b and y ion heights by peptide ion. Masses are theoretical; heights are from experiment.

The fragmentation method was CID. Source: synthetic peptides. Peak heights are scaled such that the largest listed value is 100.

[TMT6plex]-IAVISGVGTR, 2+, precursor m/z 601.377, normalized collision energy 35
175.119 7 y1
288.659 1 y6(2+)
333.188 1 y3
343.254 39 b1
414.291 38 b2
430.253 6 y9(2+)
432.257 2 y4
489.278 11 y5
513.360 38 b3
576.310 17 y6
626.444 22 b4
689.394 41 y7
713.476 14 b5
770.497 23 b6
788.462 32 y8
859.500 100 y9
869.566 26 b7
926.587 12 b8
1027.635 18 b9

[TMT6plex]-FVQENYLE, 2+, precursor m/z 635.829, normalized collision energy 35
261.145 25 y2
424.208 9 y3
476.307 6 b2
538.251 6 y4
604.366 12 b3
667.293 3 y5
733.408 6 b4
795.352 3 y6
847.451 16 b5
1010.514 100 b6
1123.599 19 b7

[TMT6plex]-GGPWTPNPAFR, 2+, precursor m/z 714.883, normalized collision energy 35
287.192 19 b1
302.664 1 y5(2+)
322.187 4 y2
344.213 31 b2
393.224 3 y3
401.714 1 y7(2+)
441.266 6 b3
490.277 36 y4
543.280 3 y9(2+)
571.791 1 y10(2+)
604.320 8 y5
627.345 44 b4
701.373 100 y6
728.393 80 b5
802.421 31 y7
825.446 3 b6
939.489 81 b7
988.500 11 y8
1036.541 3 b8
1085.553 38 y9
1107.578 22 b9
1142.574 21 y10
1254.647 30 b10

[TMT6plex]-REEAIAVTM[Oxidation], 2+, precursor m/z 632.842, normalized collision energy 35
267.101 31 y2
358.200 3 b4(2+)
366.169 5 y3
386.271 4 b1
414.742 14 b5(2+)
437.206 6 y4
450.261 50 b6(2+)
499.795 100 b7(2+)
515.314 7 b2
550.291 80 y5
621.328 3 y6
644.357 10 b3
715.394 8 b4
750.370 1 y7
828.478 31 b5
899.515 38 b6
998.583 70 b7
1099.631 18 b8

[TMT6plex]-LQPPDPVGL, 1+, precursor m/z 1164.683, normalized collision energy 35
343.254 2 b1
385.245 3 y4
471.313 18 b2
568.366 2 b3
597.324 2 y6
694.377 45 y7
780.445 100 b5
822.436 3 y8
976.567 11 b7
1033.588 13 b8

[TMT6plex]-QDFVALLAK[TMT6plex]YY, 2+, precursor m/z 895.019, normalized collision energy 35
345.145 11 y2
358.229 19 b1
443.765 13 y5(2+)
473.256 91 b2
500.307 2 y6(2+)
535.826 2 y7(2+)
585.360 20 y8(2+)
620.324 60 b3
658.894 25 y9(2+)
702.402 64 y3
716.408 23 y10(2+)
719.393 95 b4
722.950 93 b9(2+)
773.440 93 y4
790.430 97 b5
804.482 100 b10(2+)
903.514 47 b6
999.608 38 y6
1016.598 36 b7
1070.645 59 y7
1087.635 36 b8
1169.713 24 y8
1316.782 56 y9
1431.808 18 y10
1444.893 2 b9

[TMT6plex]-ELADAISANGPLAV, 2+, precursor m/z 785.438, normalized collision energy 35
399.260 4 y4
456.282 5 y5
472.297 2 b2
543.334 5 b3
570.325 9 y6
641.362 5 y7
658.361 4 b4
728.394 30 y8
729.398 30 b5
841.478 9 y9
842.482 100 b6
929.514 11 b7
1000.551 25 b8
1114.594 12 b9
1171.616 9 b10

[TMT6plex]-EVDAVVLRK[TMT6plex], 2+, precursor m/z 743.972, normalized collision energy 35
359.213 29 b1
376.276 38 y1
458.281 100 b2
515.335 16 y7(2+)
532.377 6 y2
556.337 12 b8(2+)
564.869 71 y8(2+)
573.308 100 b3
644.345 64 b4
645.461 29 y3
842.482 19 b6
843.598 10 y5
914.635 96 y6
955.566 7 b7
1029.662 39 y7
1111.667 17 b8
1128.730 17 y8